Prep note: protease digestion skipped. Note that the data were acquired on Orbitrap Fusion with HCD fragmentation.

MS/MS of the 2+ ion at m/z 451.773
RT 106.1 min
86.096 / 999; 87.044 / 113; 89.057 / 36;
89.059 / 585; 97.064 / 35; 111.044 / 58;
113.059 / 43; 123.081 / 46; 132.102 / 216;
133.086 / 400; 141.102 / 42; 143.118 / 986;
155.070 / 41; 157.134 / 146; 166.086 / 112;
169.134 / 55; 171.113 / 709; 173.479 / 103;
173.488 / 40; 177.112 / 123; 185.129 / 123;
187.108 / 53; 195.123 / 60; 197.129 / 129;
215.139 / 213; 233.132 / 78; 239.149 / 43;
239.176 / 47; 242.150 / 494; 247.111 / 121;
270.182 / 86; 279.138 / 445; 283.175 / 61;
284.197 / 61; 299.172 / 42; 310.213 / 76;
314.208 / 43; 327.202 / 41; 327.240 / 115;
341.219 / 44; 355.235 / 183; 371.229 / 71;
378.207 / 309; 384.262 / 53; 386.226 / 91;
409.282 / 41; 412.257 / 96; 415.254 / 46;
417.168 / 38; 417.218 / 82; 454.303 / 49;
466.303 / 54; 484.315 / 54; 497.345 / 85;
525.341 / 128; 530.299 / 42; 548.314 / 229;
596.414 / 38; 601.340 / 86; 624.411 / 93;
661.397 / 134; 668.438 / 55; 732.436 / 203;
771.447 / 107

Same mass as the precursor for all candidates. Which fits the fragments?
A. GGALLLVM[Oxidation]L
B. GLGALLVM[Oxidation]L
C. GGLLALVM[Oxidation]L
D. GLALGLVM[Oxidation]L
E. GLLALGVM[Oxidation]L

Choice D (GLALGLVM[Oxidation]L). How many b and y ions does each candidate match? 8 for A, 10 for B, 8 for C, 13 for D and 11 for E.

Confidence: 0.99
Peak annotations:
m/z 86.096: imm. L/I
m/z 132.102: y1
m/z 143.118: a2
m/z 157.134: internal LA-CO
m/z 171.113: b2
m/z 185.129: internal LA
m/z 215.139: y2-CH4SO
m/z 242.150: b3
m/z 247.111: internal VM[Oxidation]
m/z 270.182: internal GLV
m/z 279.138: y2
m/z 284.197: internal LGL
m/z 314.208: y3-CH4SO
m/z 327.240: a4
m/z 355.235: b4
m/z 378.207: y3
m/z 384.262: a5
m/z 412.257: b5
m/z 417.218: internal GLVM[Oxidation]
m/z 484.315: y5-CH4SO
m/z 497.345: a6
m/z 525.341: b6
m/z 548.314: y5
m/z 596.414: a7
m/z 624.411: b7
m/z 661.397: y6
m/z 668.438: y7-CH4SO
m/z 732.436: y7
m/z 771.447: b8